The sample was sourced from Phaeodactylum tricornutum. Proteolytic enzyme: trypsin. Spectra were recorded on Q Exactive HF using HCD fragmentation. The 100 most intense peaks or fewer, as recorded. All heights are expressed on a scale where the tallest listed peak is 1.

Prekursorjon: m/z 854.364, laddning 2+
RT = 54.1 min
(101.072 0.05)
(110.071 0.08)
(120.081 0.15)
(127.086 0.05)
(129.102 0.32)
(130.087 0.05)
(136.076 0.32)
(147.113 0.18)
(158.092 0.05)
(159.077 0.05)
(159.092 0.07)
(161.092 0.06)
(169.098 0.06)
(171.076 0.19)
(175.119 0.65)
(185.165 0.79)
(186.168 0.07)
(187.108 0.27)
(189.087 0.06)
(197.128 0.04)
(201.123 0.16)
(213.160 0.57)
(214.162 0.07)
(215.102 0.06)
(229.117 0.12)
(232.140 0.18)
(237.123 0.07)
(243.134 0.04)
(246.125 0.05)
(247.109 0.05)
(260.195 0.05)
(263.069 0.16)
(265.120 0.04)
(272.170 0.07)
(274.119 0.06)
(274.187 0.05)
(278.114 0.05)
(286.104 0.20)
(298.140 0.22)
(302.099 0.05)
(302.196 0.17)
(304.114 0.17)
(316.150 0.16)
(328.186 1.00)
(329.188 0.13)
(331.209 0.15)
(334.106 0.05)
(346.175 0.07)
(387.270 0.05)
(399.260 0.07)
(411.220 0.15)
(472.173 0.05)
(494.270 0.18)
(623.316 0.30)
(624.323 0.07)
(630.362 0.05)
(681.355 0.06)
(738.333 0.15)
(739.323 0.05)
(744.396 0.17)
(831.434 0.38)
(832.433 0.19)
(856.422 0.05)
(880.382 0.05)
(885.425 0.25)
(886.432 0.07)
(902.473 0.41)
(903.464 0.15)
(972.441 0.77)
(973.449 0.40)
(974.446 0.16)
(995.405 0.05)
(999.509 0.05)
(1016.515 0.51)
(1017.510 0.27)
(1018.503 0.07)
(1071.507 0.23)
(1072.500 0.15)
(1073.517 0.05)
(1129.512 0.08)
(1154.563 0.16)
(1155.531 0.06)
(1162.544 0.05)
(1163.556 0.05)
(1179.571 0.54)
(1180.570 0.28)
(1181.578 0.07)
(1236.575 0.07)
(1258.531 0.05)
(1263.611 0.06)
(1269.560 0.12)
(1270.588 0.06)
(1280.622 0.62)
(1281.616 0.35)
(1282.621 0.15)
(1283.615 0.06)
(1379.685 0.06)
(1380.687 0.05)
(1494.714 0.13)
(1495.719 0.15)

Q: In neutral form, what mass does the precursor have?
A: Mass (neutral) 1706.713 Da, computed as (m/z − 1.00728) × 2.

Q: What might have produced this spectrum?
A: STDADM(+15.99)VSFDEYVGR
Assignment confidence: 0.99

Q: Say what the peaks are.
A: immonium F at 120.081 | immonium Y at 136.076 | y1-NH3+ at 158.092 | a2+ at 161.092 | b2-H2O+ at 171.076 | y1+ at 175.119 | b2+ at 189.087 | y2+ at 232.140 | b3-H2O+ at 286.104 | internal DAD at 302.099 | b3+ at 304.114 | y3+ at 331.209 | internal ADM(+15.99) at 334.106 | b5-H2O+ at 472.173 | y4+ at 494.270 | y5+ at 623.316 | y5+ 13C at 624.323 | y6+ at 738.333 | y8+ at 972.441 | y8+ 13C at 973.449 | y8+ 13C2 at 974.446 | y9+ at 1071.507

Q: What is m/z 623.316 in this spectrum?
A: What appears at m/z 623.316 is y5+, namely the last 5 residues (EYVGR), charge 1+.

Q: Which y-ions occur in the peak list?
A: y1, y2, y3, y4, y5, y6, y8 and y9.